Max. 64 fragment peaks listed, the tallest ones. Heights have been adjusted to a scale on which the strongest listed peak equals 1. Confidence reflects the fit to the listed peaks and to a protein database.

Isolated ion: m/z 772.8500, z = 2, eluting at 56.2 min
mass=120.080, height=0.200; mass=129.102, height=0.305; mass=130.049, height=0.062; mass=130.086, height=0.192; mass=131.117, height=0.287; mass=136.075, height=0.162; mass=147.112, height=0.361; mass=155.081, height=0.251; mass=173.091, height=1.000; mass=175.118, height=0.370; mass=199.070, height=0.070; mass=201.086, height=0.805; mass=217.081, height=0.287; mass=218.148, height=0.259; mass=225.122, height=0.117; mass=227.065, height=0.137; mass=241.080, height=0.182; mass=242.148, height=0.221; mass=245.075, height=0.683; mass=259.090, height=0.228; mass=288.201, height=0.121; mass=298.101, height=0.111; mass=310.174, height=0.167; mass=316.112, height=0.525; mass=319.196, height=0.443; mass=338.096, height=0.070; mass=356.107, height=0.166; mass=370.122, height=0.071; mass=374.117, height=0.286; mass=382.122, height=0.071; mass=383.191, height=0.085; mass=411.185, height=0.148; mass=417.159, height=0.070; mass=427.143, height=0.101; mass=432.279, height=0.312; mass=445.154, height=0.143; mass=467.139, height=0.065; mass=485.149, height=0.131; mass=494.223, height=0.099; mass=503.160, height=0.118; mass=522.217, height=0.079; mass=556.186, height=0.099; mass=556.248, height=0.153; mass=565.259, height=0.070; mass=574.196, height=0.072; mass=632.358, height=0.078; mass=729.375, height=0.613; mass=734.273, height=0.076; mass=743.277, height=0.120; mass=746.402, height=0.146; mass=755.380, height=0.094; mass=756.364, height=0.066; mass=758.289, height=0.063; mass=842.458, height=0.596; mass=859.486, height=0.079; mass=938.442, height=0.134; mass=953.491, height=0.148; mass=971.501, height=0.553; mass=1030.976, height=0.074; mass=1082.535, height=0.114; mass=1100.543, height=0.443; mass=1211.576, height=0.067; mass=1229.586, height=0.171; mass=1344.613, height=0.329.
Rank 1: none found

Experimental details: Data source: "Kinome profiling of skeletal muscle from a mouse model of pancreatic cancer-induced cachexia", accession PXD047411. The sample derives from Mus musculus. Sample details: strain: C57BL/6J; material: quadriceps muscle; extract: multiplexed kinase inhibitor bead enrichment. The proteins were cleaved with trypsin. Acquisition details: instrument Q Exactive HF, fragmentation HCD.